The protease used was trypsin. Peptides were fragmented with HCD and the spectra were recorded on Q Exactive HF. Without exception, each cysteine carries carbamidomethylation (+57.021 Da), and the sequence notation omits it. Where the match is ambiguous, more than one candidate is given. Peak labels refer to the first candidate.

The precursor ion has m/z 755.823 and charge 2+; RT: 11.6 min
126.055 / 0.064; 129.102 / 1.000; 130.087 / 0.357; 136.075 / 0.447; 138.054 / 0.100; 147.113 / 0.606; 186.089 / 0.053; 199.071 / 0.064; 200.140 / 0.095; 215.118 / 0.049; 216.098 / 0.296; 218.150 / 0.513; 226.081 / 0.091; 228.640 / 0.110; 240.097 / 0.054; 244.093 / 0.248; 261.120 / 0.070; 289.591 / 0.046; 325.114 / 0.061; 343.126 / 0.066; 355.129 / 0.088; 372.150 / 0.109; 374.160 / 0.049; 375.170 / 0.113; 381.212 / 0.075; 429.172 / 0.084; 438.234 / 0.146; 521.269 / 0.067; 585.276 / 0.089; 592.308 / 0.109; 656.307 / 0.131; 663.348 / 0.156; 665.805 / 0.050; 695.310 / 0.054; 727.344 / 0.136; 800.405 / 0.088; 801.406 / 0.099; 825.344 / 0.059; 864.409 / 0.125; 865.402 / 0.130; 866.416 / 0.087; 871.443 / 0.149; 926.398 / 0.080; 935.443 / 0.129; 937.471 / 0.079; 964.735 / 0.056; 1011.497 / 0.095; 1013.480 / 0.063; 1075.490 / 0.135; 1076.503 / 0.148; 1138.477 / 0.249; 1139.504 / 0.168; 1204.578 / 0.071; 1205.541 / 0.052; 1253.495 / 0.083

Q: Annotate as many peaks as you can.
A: y1 +K 147.113, y2 +A 218.150, y3 +Y 381.212, y4 +G 438.234, y5 +M(ox) 585.276, y6 +A 656.307, y7 +A 727.344, y8 +H 864.409, y9 +A 935.443, y11 +GM(ox) 1139.504, b2 +NE 244.093, b3 +Q 372.150, b4 +G 429.172, y1-18 129.102, y1-17 130.087, y2-18 200.140, y5-64 521.269, y6-64 592.308, y7-64 663.348, y8-64 800.405, y9-64 871.443, b2-18 226.081, b3-17 355.129, a2 216.098, internal-QG 186.089, immonium Y 136.075

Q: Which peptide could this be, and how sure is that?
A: NEQGM(ox)AHAAM(ox)GYAK - near certain

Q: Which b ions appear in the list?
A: b2, b3 and b4.